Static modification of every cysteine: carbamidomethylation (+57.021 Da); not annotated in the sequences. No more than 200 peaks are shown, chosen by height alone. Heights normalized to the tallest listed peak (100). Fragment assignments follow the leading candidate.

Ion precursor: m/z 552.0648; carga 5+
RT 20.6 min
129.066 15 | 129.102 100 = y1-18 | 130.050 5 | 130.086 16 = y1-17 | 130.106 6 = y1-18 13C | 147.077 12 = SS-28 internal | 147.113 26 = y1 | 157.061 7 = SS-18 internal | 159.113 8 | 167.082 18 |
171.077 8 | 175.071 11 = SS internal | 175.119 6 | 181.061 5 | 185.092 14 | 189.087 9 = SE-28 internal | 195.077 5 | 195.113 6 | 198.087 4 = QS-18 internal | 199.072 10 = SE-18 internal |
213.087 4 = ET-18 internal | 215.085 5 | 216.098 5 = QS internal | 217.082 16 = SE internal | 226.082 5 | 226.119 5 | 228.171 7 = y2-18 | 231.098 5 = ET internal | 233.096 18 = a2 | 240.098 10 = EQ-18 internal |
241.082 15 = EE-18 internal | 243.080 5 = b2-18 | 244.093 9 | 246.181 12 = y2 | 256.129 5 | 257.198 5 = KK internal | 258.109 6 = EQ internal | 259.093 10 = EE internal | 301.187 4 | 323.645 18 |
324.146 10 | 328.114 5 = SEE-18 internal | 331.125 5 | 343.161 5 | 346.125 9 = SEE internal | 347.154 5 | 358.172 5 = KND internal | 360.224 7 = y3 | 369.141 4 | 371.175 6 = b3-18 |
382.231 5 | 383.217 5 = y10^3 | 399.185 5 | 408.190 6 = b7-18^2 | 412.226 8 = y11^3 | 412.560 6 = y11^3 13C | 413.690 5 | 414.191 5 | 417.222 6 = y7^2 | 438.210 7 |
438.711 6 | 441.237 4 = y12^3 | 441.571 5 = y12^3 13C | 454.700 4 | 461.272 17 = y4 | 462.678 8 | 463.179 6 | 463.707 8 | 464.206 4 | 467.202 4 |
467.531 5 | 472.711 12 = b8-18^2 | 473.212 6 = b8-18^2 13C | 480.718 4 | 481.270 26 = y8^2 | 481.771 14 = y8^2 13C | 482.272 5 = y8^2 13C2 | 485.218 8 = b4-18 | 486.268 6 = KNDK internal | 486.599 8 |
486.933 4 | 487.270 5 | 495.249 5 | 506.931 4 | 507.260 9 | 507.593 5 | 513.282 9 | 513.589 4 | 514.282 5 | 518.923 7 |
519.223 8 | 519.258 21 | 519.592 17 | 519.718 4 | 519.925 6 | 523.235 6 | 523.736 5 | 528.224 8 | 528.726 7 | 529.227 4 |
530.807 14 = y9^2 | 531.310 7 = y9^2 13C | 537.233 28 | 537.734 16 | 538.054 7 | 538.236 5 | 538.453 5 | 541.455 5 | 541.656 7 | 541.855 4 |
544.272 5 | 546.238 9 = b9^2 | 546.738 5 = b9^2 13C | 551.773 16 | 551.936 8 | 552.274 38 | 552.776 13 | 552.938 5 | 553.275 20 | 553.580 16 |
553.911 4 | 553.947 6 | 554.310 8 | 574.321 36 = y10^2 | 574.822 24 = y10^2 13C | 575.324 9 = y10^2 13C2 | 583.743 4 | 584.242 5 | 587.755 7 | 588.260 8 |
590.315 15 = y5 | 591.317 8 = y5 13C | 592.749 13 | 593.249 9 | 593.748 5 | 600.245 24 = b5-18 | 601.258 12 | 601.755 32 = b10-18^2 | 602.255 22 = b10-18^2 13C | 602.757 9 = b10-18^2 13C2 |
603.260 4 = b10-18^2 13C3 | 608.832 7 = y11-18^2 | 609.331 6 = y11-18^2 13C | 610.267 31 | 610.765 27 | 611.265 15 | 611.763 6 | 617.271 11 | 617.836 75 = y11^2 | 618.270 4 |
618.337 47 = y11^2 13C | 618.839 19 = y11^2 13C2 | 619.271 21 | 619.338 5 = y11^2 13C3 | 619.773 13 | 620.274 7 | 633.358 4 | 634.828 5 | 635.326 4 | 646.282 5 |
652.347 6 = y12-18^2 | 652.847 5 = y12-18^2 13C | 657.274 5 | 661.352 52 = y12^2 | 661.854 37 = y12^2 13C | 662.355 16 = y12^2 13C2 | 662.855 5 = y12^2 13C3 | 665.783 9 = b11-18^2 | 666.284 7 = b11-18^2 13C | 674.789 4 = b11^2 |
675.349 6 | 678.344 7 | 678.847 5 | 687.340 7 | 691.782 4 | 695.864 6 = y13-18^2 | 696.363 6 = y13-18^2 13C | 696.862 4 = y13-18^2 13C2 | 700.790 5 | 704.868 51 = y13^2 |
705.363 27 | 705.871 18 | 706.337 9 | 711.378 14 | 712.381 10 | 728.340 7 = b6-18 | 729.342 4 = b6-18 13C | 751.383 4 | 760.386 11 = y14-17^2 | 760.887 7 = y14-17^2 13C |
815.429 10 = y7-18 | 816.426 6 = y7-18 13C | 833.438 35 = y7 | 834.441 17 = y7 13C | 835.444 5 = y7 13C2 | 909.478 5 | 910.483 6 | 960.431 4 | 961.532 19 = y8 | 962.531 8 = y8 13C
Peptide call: EMKNDKSEEEQSSSSVKKDETNVK, 0.99
Modifications: none
Formula: C110H186N32O48S
Monoisotopic mass: 2755.2818 Da
Precursor mass error: +2.1 ppm
Intensity explained: 56%
Bonds covered: 13 of 23
Precursor neutral mass: 2755.288 Da
Residues the ladder does not order: E1-E9, E10-Q11, K18-D19

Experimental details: The sample comes from Homo sapiens. Sample details: clinical group: histologically normal; time: fetal; material: liver; extract: basic reversed-phase peptide fractionation; method: basic reversed-phase fractionation, LTQ Orbitrap Elite; fraction: 21. Note that fragmentation was by HCD.